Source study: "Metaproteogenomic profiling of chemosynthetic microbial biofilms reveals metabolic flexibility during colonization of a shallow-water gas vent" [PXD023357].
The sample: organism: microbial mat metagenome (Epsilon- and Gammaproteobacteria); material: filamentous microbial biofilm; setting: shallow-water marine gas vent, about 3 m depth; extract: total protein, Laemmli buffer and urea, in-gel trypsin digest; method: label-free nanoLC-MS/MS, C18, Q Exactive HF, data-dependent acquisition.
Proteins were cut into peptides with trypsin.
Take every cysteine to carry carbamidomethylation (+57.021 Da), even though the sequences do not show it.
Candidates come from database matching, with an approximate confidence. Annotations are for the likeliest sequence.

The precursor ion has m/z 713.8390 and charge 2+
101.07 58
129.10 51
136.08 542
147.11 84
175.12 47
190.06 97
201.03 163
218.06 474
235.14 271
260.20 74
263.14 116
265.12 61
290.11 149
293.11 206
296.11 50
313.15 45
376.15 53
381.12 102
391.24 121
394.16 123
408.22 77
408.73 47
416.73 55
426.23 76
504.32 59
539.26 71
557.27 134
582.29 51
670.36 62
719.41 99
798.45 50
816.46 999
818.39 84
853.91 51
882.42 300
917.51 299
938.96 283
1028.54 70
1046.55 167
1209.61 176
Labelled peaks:
y1: 147.11
y2: 260.20
y3: 391.24
y4: 504.32
y7: 719.41
y8: 816.46
y8^2+: 408.73
y9: 917.51
y10: 1046.55
y11: 1209.61
b2: 218.06
b3: 381.12
y1-18: 129.10
y8-18: 798.45
y10-18: 1028.54
a2: 190.06
int(YE-28): 265.12
int(YE): 293.11
int(TPGG): 313.15
int(YET-18): 376.15
int(YET): 394.16
int(PGGTI): 426.23
int(PGGTIM): 557.27
Imm-Y: 136.08
Sequences that fit:
1. GCYETPGGTIMLK | 99%
Mods: only the fixed ones
Calculated monoisotopic mass: 1425.6632 Da
Precursor error: +0.2 ppm
Backbone bonds with an ion: 9 of 12
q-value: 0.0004
Measured neutral mass: 1425.663 Da